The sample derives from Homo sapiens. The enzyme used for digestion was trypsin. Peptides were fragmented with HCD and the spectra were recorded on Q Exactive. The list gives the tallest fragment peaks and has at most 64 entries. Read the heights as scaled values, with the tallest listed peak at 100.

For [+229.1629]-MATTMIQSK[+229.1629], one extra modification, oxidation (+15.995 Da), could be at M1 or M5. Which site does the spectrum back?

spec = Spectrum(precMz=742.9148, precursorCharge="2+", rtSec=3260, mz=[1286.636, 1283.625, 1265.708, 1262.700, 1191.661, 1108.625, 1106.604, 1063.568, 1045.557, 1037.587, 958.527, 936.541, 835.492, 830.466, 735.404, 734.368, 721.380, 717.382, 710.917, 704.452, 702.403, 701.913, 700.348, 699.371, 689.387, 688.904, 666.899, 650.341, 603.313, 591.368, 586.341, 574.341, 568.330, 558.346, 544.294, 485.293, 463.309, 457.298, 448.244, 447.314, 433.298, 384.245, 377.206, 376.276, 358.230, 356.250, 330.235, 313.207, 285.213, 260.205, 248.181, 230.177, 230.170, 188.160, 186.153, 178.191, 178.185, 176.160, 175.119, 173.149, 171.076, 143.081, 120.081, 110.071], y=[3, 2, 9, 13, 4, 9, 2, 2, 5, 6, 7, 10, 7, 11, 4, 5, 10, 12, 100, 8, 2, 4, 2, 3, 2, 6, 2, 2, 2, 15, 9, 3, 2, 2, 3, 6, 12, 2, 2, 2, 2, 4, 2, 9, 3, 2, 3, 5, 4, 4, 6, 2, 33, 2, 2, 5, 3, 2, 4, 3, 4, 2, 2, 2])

Ion(s) y5 at 835.492, y6 at 936.541 and y8 at 1108.625: match for M1, no match for M5. site: M1 | peptide: [+229.1629]-M[+15.9949]ATTMIQSK[+229.1629].

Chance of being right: 0.99
Matched peaks: y1 376.28; y2 463.31; y3 591.37; y4 704.45; y5 835.49; y6 936.54; y7 1037.59; y8 1108.63; b1 377.21; b2 448.24; b4 650.34; y3-17 574.34; b2-64 384.25; b3-64 485.29; b4-64 586.34; b5-64 717.38; b6-64 830.47; b7-64 958.53; b8-64 1045.56; p-64^2 710.92; tag ion 230.17